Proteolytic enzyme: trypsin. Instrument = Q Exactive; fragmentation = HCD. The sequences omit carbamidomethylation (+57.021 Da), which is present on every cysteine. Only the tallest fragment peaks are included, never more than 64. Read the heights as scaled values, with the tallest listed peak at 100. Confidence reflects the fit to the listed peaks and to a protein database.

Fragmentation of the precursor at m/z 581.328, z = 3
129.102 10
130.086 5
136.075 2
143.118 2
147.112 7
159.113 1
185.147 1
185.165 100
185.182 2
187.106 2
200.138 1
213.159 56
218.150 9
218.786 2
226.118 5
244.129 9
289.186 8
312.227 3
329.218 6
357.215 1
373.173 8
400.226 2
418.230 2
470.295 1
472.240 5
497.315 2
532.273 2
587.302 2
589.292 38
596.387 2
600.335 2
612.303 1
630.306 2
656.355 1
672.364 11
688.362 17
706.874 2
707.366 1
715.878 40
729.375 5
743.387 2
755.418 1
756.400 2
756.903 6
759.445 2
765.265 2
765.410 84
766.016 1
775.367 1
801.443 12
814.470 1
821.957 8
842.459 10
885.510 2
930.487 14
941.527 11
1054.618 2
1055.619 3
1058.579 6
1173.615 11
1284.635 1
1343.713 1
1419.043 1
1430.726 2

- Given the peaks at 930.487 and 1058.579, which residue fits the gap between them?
  The step is 128.092; lysine (K) has residue mass 128.095 and matches it.

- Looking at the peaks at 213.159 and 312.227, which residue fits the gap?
  The gap equals 99.068 and corresponds to valine (V), which has a residue mass of 99.068.

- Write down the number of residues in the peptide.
  A total of 17 residues.

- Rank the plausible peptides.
  VIVSGIDKELVGNEAAK
Certainty: 99%

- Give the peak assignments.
  y1-H2O+ = 129.102, y1-NH3+ = 130.086, y1+ = 147.112, internal VS-CO = 159.113, a2+ = 185.165, internal VS = 187.106, y2-H2O+ = 200.138, b2+ = 213.159, y2+ = 218.150, internal DK = 244.129, y3+ = 289.186, b3+ = 312.227, internal IDK = 357.215, internal DKE = 373.173, y4+ = 418.230, internal KELV = 470.295, y5+ = 532.273, y11++ = 587.302, y6+ = 589.292, y13++ = 672.364, y7+ = 688.362, y14-H2O++ = 706.874, y14-NH3++ = 707.366, y14++ = 715.878, y15-H2O++ = 756.400, y15-NH3++ = 756.903, y15++ = 765.410, y8+ = 801.443, y16++ = 821.957, y9+ = 930.487, b9+ = 941.527, b10+ = 1054.618, y10+ = 1058.579, y11+ = 1173.615, y13+ = 1343.713, y14+ = 1430.726

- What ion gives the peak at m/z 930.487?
  The peak at m/z 930.487 is the ion y9+, which here means the last 9 residues (ELVGNEAAK), charge 1+.

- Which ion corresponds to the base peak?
  The annotation at m/z 185.165 is a2+, which stands for the first 2 residues (VI), charge 1+, minus CO.

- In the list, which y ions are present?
  y1, y2, y3, y4, y5, y6, y7, y8, y9, y10, y11, y13, y14, y15 and y16.

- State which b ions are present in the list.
  b2, b3, b9 and b10.